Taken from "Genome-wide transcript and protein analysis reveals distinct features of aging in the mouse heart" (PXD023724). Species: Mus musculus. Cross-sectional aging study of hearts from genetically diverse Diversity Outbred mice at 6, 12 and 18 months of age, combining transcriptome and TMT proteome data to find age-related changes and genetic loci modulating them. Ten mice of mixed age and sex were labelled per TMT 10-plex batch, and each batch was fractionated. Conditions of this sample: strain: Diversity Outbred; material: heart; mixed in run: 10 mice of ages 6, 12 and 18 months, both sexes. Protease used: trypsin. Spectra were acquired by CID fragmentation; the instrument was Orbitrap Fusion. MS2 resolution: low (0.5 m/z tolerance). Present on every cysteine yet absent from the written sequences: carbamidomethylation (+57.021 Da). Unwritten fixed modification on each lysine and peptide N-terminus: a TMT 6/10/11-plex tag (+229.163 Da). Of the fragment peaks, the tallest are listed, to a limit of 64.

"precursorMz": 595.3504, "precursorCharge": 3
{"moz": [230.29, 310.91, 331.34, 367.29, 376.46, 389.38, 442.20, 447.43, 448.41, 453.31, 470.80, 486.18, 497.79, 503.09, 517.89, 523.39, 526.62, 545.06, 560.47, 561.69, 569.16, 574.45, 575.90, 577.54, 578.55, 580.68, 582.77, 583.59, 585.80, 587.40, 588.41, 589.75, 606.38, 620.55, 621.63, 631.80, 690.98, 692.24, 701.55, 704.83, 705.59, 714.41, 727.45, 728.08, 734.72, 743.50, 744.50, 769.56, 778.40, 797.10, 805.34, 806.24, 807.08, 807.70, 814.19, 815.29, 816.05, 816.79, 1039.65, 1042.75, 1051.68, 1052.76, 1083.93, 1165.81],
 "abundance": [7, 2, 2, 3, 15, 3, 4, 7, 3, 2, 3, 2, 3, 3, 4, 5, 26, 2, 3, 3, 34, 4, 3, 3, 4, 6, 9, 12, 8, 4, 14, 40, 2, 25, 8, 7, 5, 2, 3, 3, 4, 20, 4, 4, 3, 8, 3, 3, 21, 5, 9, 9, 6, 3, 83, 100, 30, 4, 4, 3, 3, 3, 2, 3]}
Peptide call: none found
Measured neutral mass: 1783.029 Da